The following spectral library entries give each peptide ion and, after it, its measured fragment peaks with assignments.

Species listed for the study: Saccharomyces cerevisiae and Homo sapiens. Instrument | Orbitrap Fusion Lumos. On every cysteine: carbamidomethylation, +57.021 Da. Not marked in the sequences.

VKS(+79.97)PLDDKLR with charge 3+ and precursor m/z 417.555
115.09 2
129.10 33
136.06 5
136.08 3
141.10 2
152.06 5
157.10 8
167.08 2
175.12 9 y1+
178.27 6
183.15 3
185.09 4
197.10 8
198.12 6
200.14 2 y3-NH3++
208.65 2 y3++
211.14 2 b2-NH3+
226.12 2
228.17 5 b2+
242.51 2
247.11 3
266.16 14 y4++
272.17 3
280.16 8
286.40 6
288.20 13 y2+
289.16 3
309.77 6
319.06 3
328.96 11
337.06 3
342.43 8
342.45 2
344.97 15
345.98 15
346.97 100
373.68 2
384.87 3
395.19 4
397.19 2
399.82 3
401.00 3
428.75 9 y7++
435.04 4
450.86 2
454.25 4
463.26 19 y8-H3PO4++
510.28 3
523.29 3
527.30 13 y9-H3PO4++
531.32 7 y4+
551.33 12
610.34 5
638.34 8
646.35 15 y5+
649.31 4
697.37 5
725.37 7
759.43 7 y6+
769.42 3
856.49 11 y7+
925.51 6 y8-H3PO4+
968.35 2
1185.30 3
Est. probability: 99%